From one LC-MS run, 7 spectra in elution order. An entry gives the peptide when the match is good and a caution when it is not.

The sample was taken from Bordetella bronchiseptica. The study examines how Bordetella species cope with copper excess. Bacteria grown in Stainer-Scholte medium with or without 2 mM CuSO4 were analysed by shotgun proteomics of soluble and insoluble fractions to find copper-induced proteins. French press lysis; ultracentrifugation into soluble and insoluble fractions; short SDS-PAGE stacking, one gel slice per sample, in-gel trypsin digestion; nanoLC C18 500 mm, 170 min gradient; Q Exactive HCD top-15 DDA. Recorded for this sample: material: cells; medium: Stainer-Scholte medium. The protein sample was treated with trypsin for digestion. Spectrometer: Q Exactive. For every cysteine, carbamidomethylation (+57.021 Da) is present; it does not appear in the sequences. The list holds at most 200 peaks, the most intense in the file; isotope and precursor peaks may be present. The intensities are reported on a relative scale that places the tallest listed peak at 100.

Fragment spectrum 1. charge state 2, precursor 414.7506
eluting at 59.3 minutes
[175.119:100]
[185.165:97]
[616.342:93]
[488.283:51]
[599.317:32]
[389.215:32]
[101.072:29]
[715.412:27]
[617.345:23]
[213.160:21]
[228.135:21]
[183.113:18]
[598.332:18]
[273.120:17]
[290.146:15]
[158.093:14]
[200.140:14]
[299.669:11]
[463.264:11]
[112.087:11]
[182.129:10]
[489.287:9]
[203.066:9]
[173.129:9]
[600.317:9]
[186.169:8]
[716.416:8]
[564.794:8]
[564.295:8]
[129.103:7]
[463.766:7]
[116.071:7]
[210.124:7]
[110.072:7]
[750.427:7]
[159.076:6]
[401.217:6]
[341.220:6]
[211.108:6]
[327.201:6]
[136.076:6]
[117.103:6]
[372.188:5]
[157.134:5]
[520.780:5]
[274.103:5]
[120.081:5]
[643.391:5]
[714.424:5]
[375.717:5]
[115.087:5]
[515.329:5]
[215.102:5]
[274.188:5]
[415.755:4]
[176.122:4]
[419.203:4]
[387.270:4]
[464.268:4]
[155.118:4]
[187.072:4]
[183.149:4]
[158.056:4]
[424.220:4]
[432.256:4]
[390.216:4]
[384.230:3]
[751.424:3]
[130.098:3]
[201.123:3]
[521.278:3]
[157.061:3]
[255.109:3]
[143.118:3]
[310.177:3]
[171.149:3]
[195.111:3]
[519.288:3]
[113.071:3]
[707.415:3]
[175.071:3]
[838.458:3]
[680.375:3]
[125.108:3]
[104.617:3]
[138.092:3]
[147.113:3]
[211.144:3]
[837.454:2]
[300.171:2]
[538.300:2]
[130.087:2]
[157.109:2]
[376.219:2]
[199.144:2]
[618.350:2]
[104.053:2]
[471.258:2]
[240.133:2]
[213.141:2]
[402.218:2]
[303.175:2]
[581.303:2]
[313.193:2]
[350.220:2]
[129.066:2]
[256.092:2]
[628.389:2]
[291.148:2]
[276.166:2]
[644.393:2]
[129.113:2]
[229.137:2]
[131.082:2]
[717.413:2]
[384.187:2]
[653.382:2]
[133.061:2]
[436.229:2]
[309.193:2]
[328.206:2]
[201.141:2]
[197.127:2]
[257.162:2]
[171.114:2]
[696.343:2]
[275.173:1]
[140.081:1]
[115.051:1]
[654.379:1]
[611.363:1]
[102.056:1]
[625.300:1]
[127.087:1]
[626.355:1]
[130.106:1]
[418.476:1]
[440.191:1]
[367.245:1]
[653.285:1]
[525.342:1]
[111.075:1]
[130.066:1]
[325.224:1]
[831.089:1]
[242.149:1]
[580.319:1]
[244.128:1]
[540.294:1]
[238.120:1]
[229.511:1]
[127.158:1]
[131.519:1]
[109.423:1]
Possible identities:
- IVQVVDR: 99%
Elemental formula: C36H65N11O11 | Mass error: +0.2 ppm | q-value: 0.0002 | From protein: Probable cytosol aminopeptidase (pepA, Q7WD42) | Species: Bordetella bronchiseptica
Peaks accounted for: 175.119 [y1] | 185.165 [a2] | 616.342 [y5] | 488.283 [y4] | 599.317 [y5-NH3] | 389.215 [y3] | 101.072 [Imm-Q] | 715.412 [y6] | 617.345 [y5 isotope] | 213.160 [b2] | 228.135 [int(VQ)] | 598.332 [y5-H2O] | 273.120 [y2-NH3] | 290.146 [y2] | 158.093 [y1-NH3] | 200.140 [int(VQ-CO)] | 299.669 [y5-H2O^2+] | 112.087 [Imm-R-NH3] | 489.287 [y4 isotope] | 600.317 [y5-NH3 isotope] | 186.169 [a2 isotope] | 716.416 [y6 isotope] | 341.220 [b3] | 327.201 [int(VQV)] | 372.188 [y3-NH3] | 215.102 [int(VD)] | 176.122 [y1 isotope] | 390.216 [y3 isotope] | 171.149 [int(VV-CO)] | 300.171 [y5-H2O^2+ isotope] | 157.109 [y1-H2O] | 199.144 [int(VV)] | 618.350 [y5 2nd isotope] | 471.258 [y4-NH3] | 291.148 [y2 isotope] | 129.113 [Imm-R] | 229.137 [int(VQ) isotope] | 717.413 [y6 2nd isotope] | 328.206 [int(VQV) isotope] | 201.141 [int(VQ-CO) isotope]

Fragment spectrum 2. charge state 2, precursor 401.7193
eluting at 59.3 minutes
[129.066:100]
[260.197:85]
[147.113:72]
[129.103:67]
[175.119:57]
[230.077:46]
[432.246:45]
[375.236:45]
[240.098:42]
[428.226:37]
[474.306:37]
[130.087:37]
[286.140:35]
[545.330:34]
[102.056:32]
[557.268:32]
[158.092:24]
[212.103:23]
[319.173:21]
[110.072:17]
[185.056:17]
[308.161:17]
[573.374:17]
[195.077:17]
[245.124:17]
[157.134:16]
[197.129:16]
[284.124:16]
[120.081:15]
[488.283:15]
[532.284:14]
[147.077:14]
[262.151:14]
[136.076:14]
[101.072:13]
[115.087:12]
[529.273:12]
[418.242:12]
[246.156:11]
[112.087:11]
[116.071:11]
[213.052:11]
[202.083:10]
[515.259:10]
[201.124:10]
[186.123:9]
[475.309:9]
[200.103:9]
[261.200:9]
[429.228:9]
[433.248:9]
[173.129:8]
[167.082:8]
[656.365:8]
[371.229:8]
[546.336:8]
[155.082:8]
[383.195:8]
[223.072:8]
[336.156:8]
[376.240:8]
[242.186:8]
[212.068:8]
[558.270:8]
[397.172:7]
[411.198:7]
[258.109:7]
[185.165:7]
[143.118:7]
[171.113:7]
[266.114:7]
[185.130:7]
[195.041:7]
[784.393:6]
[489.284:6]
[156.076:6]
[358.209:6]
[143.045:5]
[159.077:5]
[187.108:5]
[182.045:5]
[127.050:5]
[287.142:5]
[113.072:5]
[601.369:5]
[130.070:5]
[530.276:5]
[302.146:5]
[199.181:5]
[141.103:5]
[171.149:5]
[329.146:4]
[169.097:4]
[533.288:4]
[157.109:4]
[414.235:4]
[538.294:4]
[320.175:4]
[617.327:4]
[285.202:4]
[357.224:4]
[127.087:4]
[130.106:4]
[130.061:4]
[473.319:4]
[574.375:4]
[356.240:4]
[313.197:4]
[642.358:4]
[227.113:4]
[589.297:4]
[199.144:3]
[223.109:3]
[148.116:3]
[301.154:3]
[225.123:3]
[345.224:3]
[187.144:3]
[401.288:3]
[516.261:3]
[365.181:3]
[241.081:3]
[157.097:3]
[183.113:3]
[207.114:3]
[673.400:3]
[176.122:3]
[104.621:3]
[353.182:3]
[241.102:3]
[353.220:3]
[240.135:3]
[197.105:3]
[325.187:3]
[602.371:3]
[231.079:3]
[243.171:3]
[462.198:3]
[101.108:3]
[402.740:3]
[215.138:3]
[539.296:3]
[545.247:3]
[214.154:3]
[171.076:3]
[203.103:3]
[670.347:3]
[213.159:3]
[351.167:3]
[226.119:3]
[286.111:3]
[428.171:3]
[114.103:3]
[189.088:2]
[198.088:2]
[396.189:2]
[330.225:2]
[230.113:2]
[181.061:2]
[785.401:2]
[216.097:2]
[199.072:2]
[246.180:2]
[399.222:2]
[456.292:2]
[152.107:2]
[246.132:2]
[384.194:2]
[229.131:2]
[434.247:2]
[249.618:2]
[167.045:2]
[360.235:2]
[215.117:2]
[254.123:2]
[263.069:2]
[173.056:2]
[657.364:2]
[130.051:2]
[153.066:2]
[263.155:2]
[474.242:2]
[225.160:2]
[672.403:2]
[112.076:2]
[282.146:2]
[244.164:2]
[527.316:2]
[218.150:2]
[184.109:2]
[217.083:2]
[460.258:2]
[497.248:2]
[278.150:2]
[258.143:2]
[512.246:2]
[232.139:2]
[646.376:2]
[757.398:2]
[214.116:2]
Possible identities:
- EQLGDLK: 50%
Peaks accounted for: 260.197 [y2] | 147.113 [y1] | 129.103 [y1-H2O] | 432.246 [y4] | 240.098 [b2-H2O] | 130.087 [y1-NH3] | 286.140 [int(LGD)] | 545.330 [y5] | 102.056 [a1] | 101.072 [Imm-Q] | 261.200 [y2 isotope] | 433.248 [y4 isotope] | 656.365 [y6-NH3] | 546.336 [y5 isotope] | 242.186 [y2-H2O] | 258.109 [b2] | 287.142 [int(LGD) isotope] | 414.235 [y4-H2O] | 148.116 [y1 isotope] | 241.081 [b2-NH3] | 353.182 [b3-H2O] | 241.102 [b2-H2O isotope] | 243.171 [y2-NH3] | 101.108 [Imm-K] | 230.113 [a2] | 399.222 [int(LGDL)] | 657.364 [y6-NH3 isotope] | 527.316 [y5-H2O]

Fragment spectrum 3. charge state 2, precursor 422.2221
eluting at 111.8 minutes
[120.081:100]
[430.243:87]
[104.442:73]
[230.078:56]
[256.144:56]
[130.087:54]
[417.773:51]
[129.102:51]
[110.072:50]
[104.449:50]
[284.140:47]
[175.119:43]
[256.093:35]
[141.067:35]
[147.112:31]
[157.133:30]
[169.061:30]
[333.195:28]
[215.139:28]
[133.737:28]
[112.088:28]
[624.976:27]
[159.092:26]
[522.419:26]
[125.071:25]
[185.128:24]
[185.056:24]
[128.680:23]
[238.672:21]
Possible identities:
- DNALPWK: 60%
Peaks accounted for: 430.243 [y3] | 230.078 [b2] | 130.087 [y1-NH3] | 129.102 [y1-H2O] | 147.112 [y1] | 333.195 [y2] | 159.092 [Imm-W]

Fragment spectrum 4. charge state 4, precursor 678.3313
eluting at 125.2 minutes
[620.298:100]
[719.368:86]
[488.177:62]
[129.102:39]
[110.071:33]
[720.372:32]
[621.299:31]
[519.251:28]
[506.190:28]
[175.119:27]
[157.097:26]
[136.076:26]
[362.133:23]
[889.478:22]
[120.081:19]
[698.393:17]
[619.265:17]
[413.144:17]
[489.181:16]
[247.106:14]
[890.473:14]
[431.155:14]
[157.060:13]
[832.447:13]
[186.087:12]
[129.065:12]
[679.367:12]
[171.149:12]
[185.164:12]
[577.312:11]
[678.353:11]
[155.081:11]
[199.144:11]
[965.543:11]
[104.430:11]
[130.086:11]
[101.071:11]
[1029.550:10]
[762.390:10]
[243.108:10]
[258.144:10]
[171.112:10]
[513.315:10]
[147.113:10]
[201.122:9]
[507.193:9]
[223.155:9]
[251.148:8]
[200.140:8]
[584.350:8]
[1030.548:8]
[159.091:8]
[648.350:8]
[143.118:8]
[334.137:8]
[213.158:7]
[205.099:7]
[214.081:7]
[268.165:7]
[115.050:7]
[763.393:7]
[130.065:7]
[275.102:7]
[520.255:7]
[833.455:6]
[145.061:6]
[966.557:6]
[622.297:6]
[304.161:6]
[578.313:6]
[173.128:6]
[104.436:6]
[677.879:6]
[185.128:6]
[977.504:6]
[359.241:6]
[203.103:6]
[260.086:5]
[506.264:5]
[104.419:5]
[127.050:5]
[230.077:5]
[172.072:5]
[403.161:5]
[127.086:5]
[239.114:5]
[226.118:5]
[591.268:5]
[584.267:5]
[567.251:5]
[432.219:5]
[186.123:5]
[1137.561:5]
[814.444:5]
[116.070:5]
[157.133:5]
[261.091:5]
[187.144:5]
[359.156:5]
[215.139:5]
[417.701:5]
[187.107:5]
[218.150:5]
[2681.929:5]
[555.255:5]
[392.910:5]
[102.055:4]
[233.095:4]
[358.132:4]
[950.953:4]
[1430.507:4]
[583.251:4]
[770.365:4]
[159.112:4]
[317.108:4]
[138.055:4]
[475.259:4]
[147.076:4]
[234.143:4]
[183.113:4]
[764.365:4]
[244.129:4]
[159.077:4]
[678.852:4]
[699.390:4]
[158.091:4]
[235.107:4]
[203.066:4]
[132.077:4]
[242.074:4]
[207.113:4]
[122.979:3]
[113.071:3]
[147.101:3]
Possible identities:
- VGSDGGQVQWTHGKEDPGLNAAM(ox)LAR: 90%
Elemental formula: C114H180N36O39S | Mass error: +1.2 ppm | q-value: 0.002 | From protein: NlpB/DapX lipoprotein domain protein (L490_1485, A0ABR4RCK1) | Species: Bordetella bronchiseptica
Peaks accounted for: 129.102 [a2] | 110.071 [Imm-H] | 175.119 [y1] | 157.097 [b2] | 698.393 [y7-CH4SO] | 577.312 [y5] | 101.071 [Imm-Q] | 1029.550 [y10] | 762.390 [y7] | 513.315 [y5-CH4SO] | 584.350 [y6-CH4SO] | 1030.548 [y10 isotope] | 159.091 [Imm-W] | 648.350 [y6] | 763.393 [y7 isotope] | 578.313 [y5 isotope] | 359.241 [y3] | 226.118 [b3-H2O] | 359.156 [b4] | 102.055 [Imm-E] | 583.251 [b7-H2O] | 244.129 [b3] | 699.390 [y7-CH4SO isotope] | 158.091 [y1-NH3]

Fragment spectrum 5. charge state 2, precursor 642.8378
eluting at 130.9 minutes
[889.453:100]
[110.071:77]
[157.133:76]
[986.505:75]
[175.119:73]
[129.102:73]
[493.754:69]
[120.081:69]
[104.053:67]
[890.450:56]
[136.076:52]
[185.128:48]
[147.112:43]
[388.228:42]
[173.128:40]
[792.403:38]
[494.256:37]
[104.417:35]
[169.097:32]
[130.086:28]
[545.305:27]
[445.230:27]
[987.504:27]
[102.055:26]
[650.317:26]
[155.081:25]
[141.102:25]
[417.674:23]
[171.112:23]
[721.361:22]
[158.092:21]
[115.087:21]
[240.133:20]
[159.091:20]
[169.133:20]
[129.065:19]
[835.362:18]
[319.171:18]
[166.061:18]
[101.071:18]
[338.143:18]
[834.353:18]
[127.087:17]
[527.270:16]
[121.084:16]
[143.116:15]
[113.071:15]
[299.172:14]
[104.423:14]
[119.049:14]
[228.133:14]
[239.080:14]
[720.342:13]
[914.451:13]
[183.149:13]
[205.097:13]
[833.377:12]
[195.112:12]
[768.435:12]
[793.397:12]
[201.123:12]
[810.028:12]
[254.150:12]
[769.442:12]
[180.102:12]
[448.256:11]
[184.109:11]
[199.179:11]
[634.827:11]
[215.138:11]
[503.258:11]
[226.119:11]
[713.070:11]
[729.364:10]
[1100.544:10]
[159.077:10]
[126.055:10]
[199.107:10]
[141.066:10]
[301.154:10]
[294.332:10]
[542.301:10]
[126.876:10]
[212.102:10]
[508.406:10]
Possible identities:
- ALNPPAAFDAAAR: 99%
Elemental formula: C57H89N17O17 | Mass error: -0.9 ppm | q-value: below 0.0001 | From protein: Transcriptional regulator, RpiR family (L490_3053, A0ABR4RCA4) | Species: Bordetella bronchiseptica
Peaks accounted for: 889.453 [y9] | 157.133 [a2] | 986.505 [y10] | 175.119 [y1] | 493.754 [y10^2+] | 120.081 [Imm-F] | 890.450 [y9 isotope] | 185.128 [b2] | 388.228 [y4] | 792.403 [y8] | 494.256 [y10^2+ isotope] | 445.230 [y9^2+] | 987.504 [y10 isotope] | 650.317 [y6] | 721.361 [y7] | 158.092 [y1-NH3] | 240.133 [int(PAA)] | 121.084 [Imm-F isotope] | 299.172 [b3] | 503.258 [y5] | 1100.544 [y11]

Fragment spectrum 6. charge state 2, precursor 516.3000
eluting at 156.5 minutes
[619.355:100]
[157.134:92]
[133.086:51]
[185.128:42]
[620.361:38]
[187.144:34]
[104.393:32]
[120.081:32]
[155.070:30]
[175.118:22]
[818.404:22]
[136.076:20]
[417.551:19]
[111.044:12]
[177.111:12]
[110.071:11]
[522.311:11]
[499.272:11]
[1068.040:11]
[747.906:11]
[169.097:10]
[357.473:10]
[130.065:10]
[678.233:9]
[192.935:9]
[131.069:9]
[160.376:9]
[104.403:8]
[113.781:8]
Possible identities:
- ALLDPAYLR: 70%
Peaks accounted for: 619.355 [y5] | 157.134 [a2] | 185.128 [b2] | 620.361 [y5 isotope] | 175.118 [y1] | 136.076 [Imm-Y] | 522.311 [y4] | 169.097 [int(PA)]

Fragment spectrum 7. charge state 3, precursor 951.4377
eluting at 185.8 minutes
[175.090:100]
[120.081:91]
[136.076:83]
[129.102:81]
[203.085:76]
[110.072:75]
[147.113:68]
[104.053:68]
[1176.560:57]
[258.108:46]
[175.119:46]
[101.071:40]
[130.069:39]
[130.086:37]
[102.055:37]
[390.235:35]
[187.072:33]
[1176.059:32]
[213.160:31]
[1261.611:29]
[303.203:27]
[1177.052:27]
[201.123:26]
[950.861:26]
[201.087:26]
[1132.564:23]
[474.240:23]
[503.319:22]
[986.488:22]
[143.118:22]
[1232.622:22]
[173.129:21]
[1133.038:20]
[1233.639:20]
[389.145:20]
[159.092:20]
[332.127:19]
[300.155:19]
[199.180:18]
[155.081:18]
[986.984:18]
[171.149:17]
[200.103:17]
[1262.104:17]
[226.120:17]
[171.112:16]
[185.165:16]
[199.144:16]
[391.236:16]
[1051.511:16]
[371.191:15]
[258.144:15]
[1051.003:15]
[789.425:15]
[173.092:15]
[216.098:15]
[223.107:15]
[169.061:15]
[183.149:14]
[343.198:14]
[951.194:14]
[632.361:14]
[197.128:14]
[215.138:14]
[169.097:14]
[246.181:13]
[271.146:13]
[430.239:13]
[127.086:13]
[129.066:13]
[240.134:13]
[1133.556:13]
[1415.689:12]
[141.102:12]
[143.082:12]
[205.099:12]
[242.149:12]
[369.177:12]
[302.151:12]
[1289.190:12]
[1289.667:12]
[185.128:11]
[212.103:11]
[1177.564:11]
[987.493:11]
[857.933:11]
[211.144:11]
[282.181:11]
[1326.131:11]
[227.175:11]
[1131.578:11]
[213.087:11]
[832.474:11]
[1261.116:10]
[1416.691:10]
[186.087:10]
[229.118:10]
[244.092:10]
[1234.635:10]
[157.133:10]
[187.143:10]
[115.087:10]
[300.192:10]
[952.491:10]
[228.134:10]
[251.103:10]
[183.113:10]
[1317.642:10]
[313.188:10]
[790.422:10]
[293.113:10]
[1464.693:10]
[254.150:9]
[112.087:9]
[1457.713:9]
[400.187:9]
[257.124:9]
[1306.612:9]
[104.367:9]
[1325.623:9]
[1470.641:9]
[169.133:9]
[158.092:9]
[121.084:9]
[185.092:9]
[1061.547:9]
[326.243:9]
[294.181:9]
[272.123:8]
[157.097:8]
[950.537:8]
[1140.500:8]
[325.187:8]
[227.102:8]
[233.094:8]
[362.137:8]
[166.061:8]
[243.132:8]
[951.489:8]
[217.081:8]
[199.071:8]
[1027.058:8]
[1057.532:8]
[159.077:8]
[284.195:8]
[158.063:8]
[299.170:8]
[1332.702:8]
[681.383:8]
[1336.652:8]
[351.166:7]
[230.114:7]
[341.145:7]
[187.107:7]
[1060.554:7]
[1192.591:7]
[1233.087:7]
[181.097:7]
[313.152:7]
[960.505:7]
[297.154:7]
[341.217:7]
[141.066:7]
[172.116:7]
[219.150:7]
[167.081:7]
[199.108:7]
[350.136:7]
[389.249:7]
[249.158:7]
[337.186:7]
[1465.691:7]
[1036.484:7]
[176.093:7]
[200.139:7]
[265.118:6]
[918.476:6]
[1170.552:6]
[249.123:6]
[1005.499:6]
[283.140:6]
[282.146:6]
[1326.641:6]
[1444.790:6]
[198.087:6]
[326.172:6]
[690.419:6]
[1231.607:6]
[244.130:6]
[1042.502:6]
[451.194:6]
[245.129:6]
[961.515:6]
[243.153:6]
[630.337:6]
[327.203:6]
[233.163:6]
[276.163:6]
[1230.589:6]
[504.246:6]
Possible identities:
- MAEGLSYEGAETRFEGYESLELSGVK: 90%
Elemental formula: C124H190N30O45S | Mass error: -10.8 ppm | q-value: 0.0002 | From protein: Alanine--tRNA ligase (alaS, Q7WHL6) | Species: Bordetella bronchiseptica
Peaks accounted for: 175.090 [a2] | 120.081 [Imm-F] | 136.076 [Imm-Y] | 129.102 [y1-H2O] | 203.085 [b2] | 147.113 [y1] | 104.053 [Imm-M] | 1176.560 [y21^2+ isotope] | 258.108 [int(AEG)] | 130.086 [y1-NH3] | 102.055 [Imm-E] | 390.235 [y4] | 1176.059 [y21^2+] | 1261.611 [y23^2+ isotope] | 303.203 [y3] | 1177.052 [y21^2+ 2nd isotope] | 503.319 [y5] | 986.488 [y18^2+] | 389.145 [b4] | 332.127 [b3] | 300.155 [int(EGL)] | 986.984 [y18^2+ isotope] | 1262.104 [y23^2+ 2nd isotope] | 226.120 [int(SGV-H2O)] | 391.236 [y4 isotope] | 1051.511 [y19^2+ isotope] | 371.191 [int(AEGL)] | 258.144 [int(GLS)] | 1051.003 [y19^2+] | 632.361 [y6] | 246.181 [y2] | 240.134 [int(GLS-H2O)] | 1177.564 [y21^2+ 3rd isotope] | 987.493 [y18^2+ 2nd isotope] | 857.933 [y15^2+] | 1326.131 [y24^2+ isotope] | 832.474 [y8] | 1261.116 [y23^2+] | 112.087 [Imm-R-NH3] | 1457.713 [y13] | 1325.623 [y24^2+] | 121.084 [Imm-F isotope] | 187.107 [y4-NH3^2+] | 350.136 [int(YEG)] | 176.093 [a2 isotope] | 282.146 [int(EGL-H2O)] | 1326.641 [y24^2+ 2nd isotope] | 244.130 [int(SGV)] | 1042.502 [y19-NH3^2+]